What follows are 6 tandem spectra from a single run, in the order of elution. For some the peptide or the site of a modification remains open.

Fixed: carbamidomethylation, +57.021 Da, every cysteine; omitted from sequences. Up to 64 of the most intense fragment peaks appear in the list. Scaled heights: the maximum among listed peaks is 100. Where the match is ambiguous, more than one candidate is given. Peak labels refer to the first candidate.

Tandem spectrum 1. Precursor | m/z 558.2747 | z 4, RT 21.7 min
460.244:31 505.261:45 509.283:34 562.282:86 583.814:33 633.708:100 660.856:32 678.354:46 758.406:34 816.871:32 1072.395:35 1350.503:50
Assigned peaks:
505.261,y5
562.282,y6 +G
758.406,y8 +PV
816.871,y16(2+)
Potential peptides:
* ALPTSKPEGSLHSS[Phospho]PVGPSSSK, outside chance, 35%
* ALPTSKPEGSLHS[Phospho]SPVGPSSSK, outside chance, 10%
* ALPTSKPEGS[Phospho]LHSSPVGPSSSK, outside chance, 10%

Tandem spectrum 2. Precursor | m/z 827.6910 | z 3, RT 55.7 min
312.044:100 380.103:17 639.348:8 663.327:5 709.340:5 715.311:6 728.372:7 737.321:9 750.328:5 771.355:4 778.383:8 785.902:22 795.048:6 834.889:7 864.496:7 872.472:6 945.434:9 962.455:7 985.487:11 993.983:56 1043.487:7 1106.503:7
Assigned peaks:
737.321,y7
962.455,y9 +PK
1106.503,y11 +GS
834.889,y15(2+)
639.348,y7-98
864.496,y9-98
945.434,y9-17
785.902,y15-98(2+)
993.983,y19-98(2+)
715.311,b8-98
750.328,PDGFFW internal
Potential peptides:
* AASS[Phospho]PDGFFWTQGSPKPGTAS[Phospho]PK, uncertain, 40%
* AAS[Phospho]SPDGFFWTQGSPKPGTAS[Phospho]PK, outside chance, 10%
* AASS[Phospho]PDGFFWTQGSPKPGT[Phospho]ASPK, outside chance, 5%

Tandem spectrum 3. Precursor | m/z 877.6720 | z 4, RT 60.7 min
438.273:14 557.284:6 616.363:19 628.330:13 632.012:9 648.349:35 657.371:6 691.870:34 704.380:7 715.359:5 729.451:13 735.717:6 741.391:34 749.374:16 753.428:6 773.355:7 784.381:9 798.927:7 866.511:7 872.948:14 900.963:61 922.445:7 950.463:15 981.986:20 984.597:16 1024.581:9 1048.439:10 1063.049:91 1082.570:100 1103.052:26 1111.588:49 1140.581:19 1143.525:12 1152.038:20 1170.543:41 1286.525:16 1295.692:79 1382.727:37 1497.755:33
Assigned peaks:
616.363,y6
729.451,y7 +L
866.511,y8 +H
1024.581,y10 +GT
1295.692,y13 +PSS
648.349,y13(2+)
1382.727,y14 +S
691.870,y14(2+)
1497.755,y15 +D
749.374,y15(2+)
798.927,y16(2+) +V
900.963,y18(2+) +GF
1063.049,y21(2+) +PNL
1111.588,y22(2+) +P
741.391,y22(3+)
557.284,b5
628.330,b6 +A
715.359,b7 +S
1286.525,b12
1103.052,y22-17(2+)
784.381,b8-98
1048.439,b10-18
Potential peptides:
* KEELGASS[Phospho]PSYGPPNLGFVDSPSSGTHLGGLELK, favoured, 70%
* KEELGASSPS[Phospho]YGPPNLGFVDSPSSGTHLGGLELK, outside chance, 5%
* KEELGASSPSY[Phospho]GPPNLGFVDSPSSGTHLGGLELK, outside chance, 5%

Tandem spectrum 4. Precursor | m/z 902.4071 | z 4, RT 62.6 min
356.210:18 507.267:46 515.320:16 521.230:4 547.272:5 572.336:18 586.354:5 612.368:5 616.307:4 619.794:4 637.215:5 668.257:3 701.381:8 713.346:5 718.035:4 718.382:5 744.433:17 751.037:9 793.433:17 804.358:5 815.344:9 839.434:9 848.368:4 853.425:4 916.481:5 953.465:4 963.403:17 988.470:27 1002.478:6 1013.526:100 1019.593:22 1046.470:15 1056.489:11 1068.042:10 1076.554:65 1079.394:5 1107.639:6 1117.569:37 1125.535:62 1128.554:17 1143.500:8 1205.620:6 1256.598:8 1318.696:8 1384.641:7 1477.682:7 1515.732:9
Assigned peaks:
515.320,y5
572.336,y6 +G
701.381,y7 +E
916.481,y9 +SQ
1013.526,y10 +P
507.267,y10(2+)
1128.554,y11 +D
1046.470,y20(2+)
815.344,b8
1056.489,b10 +LQ
1143.500,b11 +S
1256.598,b12 +L
1384.641,b13 +Q
1477.682,y14-18
Potential peptides:
* EVDPSTGELQSLQMPESEGPSS[Phospho]LDPSQEGPTGLK, uncertain, 40%
* EVDPSTGELQSLQMPES[Phospho]EGPSSLDPSQEGPTGLK, outside chance, 25%
* EVDPSTGELQSLQMPESEGPS[Phospho]SLDPSQEGPTGLK, outside chance, 25%

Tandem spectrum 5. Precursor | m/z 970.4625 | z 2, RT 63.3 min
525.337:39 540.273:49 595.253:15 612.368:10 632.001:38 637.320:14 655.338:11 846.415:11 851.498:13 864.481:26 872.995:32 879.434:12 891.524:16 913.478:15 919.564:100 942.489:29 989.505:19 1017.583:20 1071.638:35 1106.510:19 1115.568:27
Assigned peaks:
525.337,y5
612.368,y6 +S
919.564,y9 +PPL
655.338,b8-98
Potential peptides:
* ALSSGGS[Phospho]ITS[Phospho]PPLSPALPK, outside chance, 20%
* ALS[Phospho]SGGSITS[Phospho]PPLSPALPK, outside chance, 15%
* ALSS[Phospho]GGSITS[Phospho]PPLSPALPK, outside chance, 10%
* ALSSGGSIT[Phospho]S[Phospho]PPLSPALPK, outside chance, 5%

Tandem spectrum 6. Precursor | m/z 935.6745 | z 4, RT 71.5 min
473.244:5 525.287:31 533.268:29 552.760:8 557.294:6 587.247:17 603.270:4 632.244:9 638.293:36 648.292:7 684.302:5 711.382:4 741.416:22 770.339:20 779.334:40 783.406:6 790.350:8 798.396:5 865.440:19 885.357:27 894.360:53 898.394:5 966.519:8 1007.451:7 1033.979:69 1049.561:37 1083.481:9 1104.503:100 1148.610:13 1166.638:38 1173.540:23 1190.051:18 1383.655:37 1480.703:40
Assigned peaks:
533.268,y4
648.292,y5 +D
779.334,y6 +M
894.360,y7 +D
1007.451,y8 +I
1104.503,y9 +P
552.760,y9(2+)
741.416,b7
966.519,b9 +PQ
1166.638,b11 +TV
1173.540,y10-98
1383.655,y12-98
1480.703,y13-98
1049.561,b10-18
525.287,b10-18(2+)
1148.610,b11-18
Potential peptides:
* LAALKDEPQTVPDVPSFGES[Phospho]PPLS[Phospho]PIDMDTQER, uncertain, 60%
* LAALKDEPQTVPDVPS[Phospho]FGESPPLS[Phospho]PIDMDTQER, outside chance, 25%

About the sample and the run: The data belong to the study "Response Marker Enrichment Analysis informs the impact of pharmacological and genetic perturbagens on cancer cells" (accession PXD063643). This sample is of Homo sapiens origin. Conditions of this sample: strain: MV4-11; material: acute myeloid leukaemia cell line cells; health: acute myeloid leukaemia; treatment: cytarabine; dose: 2 µM; time: 2 h; extract: phosphopeptide enrichment (TiO2). Digestion protease: trypsin. Instrument | Q Exactive.